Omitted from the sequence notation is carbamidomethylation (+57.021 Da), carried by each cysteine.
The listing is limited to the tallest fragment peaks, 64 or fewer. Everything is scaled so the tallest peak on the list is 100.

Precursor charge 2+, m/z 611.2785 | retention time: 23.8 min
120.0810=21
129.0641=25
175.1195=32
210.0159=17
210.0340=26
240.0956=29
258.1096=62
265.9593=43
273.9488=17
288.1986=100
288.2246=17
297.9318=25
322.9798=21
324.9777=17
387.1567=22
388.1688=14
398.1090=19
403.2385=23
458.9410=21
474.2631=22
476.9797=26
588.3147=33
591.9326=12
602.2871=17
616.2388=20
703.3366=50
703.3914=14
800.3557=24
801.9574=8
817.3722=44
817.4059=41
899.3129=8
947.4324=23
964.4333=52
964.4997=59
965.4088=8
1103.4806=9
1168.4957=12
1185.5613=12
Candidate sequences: {"EQFNDNADIR": 0.99}
Elemental formula: C50H76N16O20; Calculated mass: 1220.5422 Da; Precursor error: +0.2 ppm; Backbone bonds with an ion: 7 of 9; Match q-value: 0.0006; Neutral mass: 1220.542 Da; Order taken from the database: E1-Q2, A7-D8
Fragment assignments:
ion	m/z
y1+ +R	175.1195
y2+ +I	288.1986
y4+ +AD	474.2631
y5+ +N	588.3147
y6+ +D	703.3366
y7+ +N	817.3722
y8+ +F	964.4333
b2+ +EQ	258.1096
y7-NH3+	800.3557
y8-NH3+	947.4324
b2-H2O+	240.0956
b5-H2O+	616.2388
imm(F)	120.0810

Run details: Peptides were produced with trypsin as the protease.